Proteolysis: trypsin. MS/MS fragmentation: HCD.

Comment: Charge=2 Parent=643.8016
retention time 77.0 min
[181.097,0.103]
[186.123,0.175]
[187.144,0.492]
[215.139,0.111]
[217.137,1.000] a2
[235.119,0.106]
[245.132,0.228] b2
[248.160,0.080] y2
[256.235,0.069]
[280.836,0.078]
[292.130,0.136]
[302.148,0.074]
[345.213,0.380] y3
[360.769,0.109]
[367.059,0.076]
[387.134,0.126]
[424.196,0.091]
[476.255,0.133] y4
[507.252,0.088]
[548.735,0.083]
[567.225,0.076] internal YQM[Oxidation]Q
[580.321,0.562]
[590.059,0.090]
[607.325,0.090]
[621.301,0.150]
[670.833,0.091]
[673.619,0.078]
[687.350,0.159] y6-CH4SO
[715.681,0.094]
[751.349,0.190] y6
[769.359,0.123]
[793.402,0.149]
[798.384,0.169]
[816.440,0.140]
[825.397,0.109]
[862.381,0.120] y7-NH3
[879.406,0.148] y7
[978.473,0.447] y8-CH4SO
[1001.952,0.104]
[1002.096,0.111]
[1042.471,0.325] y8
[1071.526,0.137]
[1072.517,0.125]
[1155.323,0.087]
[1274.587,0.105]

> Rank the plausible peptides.
MIYQM[Oxidation]QMPTK
How sure: secure, 98%